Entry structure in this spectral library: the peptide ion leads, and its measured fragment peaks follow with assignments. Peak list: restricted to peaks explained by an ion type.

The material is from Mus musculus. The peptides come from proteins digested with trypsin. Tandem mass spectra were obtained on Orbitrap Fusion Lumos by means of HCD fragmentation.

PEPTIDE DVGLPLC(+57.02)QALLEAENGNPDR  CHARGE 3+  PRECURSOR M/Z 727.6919
* {133.043, 10} imm C(cam)
* {173.092, 8} int(EA-CO)
* {175.119, 45} y1
* {183.149, 22} int(LP-CO)
* {187.108, 100} a2
* {201.087, 7} int(EA)
* {211.144, 17} int(LP)
* {215.103, 69} b2
* {215.139, 6} int(LE-CO)
* {227.175, 6} int(LL)
* {243.134, 7} int(LE)
* {272.124, 90} b3
* {289.097, 19} int(C(+57.02)Q)
* {357.214, 9} a4
* {360.134, 26} int(C(+57.02)QA)
* {370.172, 29} y3-NH3
* {371.175, 29} int(PLC(+57.02))
* {385.208, 9} b4
* {387.199, 38} y3
* {473.218, 9} int(LC(+57.02)QA)
* {484.215, 11} y4-NH3
* {499.234, 30} int(PLC(+57.02)Q)
* {501.242, 8} y4
* {558.263, 30} y5
* {570.271, 42} int(PLC(+57.02)QA)
* {655.280, 12} y6-NH3
* {672.306, 62} y6
* {683.355, 20} int(PLC(+57.02)QAL)
* {783.339, 10} y7-H2O
* {801.348, 40} y7
* {855.361, 7} y8-NH3
* {872.385, 67} y8
* {954.469, 10} b9
* {955.473, 10} y17²⁺
* {983.419, 12} y9-H2O
* {1001.427, 57} y9
* {1114.511, 41} y10
* {1227.595, 21} y11
* {1228.599, 28} y11 M+1
* {1298.631, 15} y12
* {1299.633, 19} y12 M+1
* {1409.672, 7} y13-NH3
* {1426.690, 9} y13
* {1586.723, 9} y14
* {1587.721, 13} y14 M+1
Posterior probability: 99%

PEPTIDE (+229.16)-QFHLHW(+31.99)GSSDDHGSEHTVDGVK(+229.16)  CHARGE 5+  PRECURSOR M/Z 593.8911
* {230.170, 21} intact tag
* {253.093, 5} int(DH)
* {321.682, 16} b3²⁺
* {356.136, 7} int(HW(+31.99))
* {358.229, 15} b1
* {376.276, 76} y1
* {411.163, 6} int(HGSE)
* {446.754, 12} b5²⁺
* {475.344, 13} y2
* {477.302, 6} a2
* {505.297, 31} b2
* {532.366, 72} y3
* {555.788, 14} b6²⁺
* {570.261, 6} b12³⁺
* {589.268, 11} b13³⁺
* {614.361, 15} a3
* {618.278, 12} b14³⁺
* {620.331, 7} y10-H2O²⁺
* {629.382, 6} y4-H2O
* {642.356, 64} b3
* {647.393, 100} y4
* {661.293, 32} b15³⁺
* {719.840, 5} b10-H2O²⁺
* {727.445, 9} a4
* {728.845, 25} b10²⁺
* {746.461, 26} y5
* {755.440, 46} b4
* {777.352, 5} b11-H2O²⁺
* {786.358, 49} b11²⁺
* {847.508, 8} y6
* {892.498, 7} b5
* {917.908, 6} b14-H2O²⁺
* {982.429, 7} b15-H2O²⁺
* {991.434, 11} b15²⁺
Posterior probability: 90%

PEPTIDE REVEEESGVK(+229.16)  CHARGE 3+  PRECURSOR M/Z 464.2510
* {145.061, 2} int(SG)
* {230.170, 13} intact tag
* {241.082, 8} int(EE-H2O)
* {259.092, 2} int(EE)
* {269.124, 5} b2-NH3
* {286.151, 4} b2
* {357.225, 11} a3
* {359.250, 3} y1-NH3
* {376.276, 100} y1
* {385.219, 16} b3
* {475.344, 21} y2
* {486.267, 10} a4
* {497.235, 4} b4-NH3
* {514.262, 34} b4
* {532.366, 31} y3
* {615.310, 21} a5
* {619.397, 23} y4
* {625.293, 3} b5-H2O
* {626.278, 2} b5-NH3
* {643.304, 37} b5
* {744.352, 21} a6
* {772.347, 21} b6
* {831.385, 5} a7
* {859.380, 4} b7
* {888.406, 14} a8
* {898.388, 3} b8-H2O
* {916.401, 17} b8
Posterior probability: 99%

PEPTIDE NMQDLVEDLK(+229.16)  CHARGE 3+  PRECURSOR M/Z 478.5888
* {201.123, 14} int(DL-CO)
* {218.096, 11} a2
* {227.066, 9} int(ED-H2O)
* {229.064, 3} b2-NH3
* {229.118, 6} int(DL)
* {230.170, 17} intact tag
* {244.093, 11} int(QD)
* {245.077, 3} int(ED)
* {245.183, 2} y2²⁺
* {246.090, 9} b2
* {260.106, 3} int(MQ)
* {357.123, 4} b3-NH3
* {357.177, 7} int(QDL)
* {359.249, 2} y1-NH3
* {374.149, 7} b3
* {375.133, 8} int(MQD)
* {376.276, 100} y1
* {471.165, 2} b4-H2O
* {472.150, 8} b4-NH3
* {489.176, 21} b4
* {489.360, 38} y2
* {574.265, 4} a5
* {584.250, 2} b5-H2O
* {585.233, 6} b5-NH3
* {586.376, 3} y3-H2O
* {602.260, 4} b5
* {604.386, 31} y3
* {715.418, 11} y4-H2O
* {733.428, 21} y4
* {832.496, 2} y5
Posterior probability: 99%

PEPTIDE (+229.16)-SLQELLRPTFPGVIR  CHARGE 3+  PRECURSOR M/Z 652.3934
* {120.081, 13} imm F
* {158.092, 7} y1-NH3
* {175.119, 45} y1
* {230.170, 38} intact tag
* {254.150, 8} int(PGV)
* {271.176, 6} y5²⁺
* {317.202, 10} b1
* {430.286, 12} b2
* {524.319, 10} y5-NH3
* {535.332, 20} b7²⁺
* {541.346, 22} y5
* {558.344, 20} b3
* {634.383, 8} b9²⁺
* {634.895, 17} y11²⁺
* {646.390, 8} parent-H2O³⁺
* {659.392, 11} a4
* {687.387, 61} b4
* {688.413, 9} y6
* {707.916, 19} b10²⁺
* {763.446, 7} y13²⁺
* {772.476, 6} a5
* {784.953, 68} b12²⁺
* {789.461, 11} y7
* {800.471, 36} b5
* {819.987, 8} y14²⁺
* {834.487, 36} b13²⁺
* {868.505, 5} y8-H2O
* {869.491, 6} y8-NH3
* {886.513, 100} y8
* {891.024, 10} b14²⁺
* {913.554, 12} b6
* {1025.587, 18} y9-NH3
* {1052.629, 10} b7-NH3
* {1138.670, 13} y10-NH3
* {1251.754, 6} y11-NH3
* {1380.797, 5} y12-NH3
Posterior probability: 99%